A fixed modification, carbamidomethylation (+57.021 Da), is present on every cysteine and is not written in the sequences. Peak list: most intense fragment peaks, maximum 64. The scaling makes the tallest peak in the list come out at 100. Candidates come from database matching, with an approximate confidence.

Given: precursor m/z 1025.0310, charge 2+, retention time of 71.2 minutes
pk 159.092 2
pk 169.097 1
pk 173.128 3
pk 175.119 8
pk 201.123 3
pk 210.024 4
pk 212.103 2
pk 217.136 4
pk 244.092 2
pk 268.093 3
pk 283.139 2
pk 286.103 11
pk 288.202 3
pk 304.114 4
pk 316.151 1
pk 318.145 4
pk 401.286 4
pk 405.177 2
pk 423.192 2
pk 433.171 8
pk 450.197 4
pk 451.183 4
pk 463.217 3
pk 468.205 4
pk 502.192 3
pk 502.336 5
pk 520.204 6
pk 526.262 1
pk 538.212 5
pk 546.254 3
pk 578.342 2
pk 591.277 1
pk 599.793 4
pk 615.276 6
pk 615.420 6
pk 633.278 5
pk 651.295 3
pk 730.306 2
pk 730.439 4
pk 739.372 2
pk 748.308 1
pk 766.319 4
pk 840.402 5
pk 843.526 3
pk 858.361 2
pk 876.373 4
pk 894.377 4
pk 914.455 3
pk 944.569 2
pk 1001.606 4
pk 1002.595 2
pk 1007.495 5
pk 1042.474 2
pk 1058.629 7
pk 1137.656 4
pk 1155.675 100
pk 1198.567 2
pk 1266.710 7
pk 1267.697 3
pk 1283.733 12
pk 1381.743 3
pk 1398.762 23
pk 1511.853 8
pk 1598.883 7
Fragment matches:
1155.675 y11
1398.762 y13
1283.733 y12
286.103 b3-H2O
175.119 y1
1511.853 y14
433.171 b4-H2O
1266.710 y12-NH3
1598.883 y15
1058.629 y10
615.420 y5
520.204 b5-H2O
633.278 b6-H2O
502.336 y4
538.212 b5
1001.606 y9
894.377 b8
766.319 b7
1137.656 y11-H2O
876.373 b8-H2O
451.183 b4
304.114 b3
401.286 y3
730.439 y6
201.123 internal-SL
1381.743 y13-NH3
843.526 y7
651.295 b6
463.217 internal-FSLD
173.128 internal-SL-CO
288.202 y2
212.103 internal-PGG
944.569 y8
244.092 internal-DQ
283.139 internal-QPG
578.342 y11 2+
316.151 internal-SLD
748.308 b7-H2O
Possible identities:
* DSTFSLDQPGGTLDLTLIR [0.99]
Molecular formula: C89H145N23O32
Calculated monoisotopic mass: 2048.0426 Da
Mass error: +2.4 ppm
Share of listed intensity explained: 79%
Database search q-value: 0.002
Source protein: Transcription intermediary factor 1-beta (TRIM28, Q13263)
Neutral mass: 2048.047 Da
Residues the ladder does not order: D1-T3

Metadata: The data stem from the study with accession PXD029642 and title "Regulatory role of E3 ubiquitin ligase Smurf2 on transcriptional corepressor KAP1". Sampled organism(s): Homo sapiens. Conditions of this sample: strain: HEK293T; material: cells; genotype: FLAG-KAP1 overexpression. Proteolysis was carried out with trypsin. Instrument used: Q Exactive. Fragmentation used: HCD.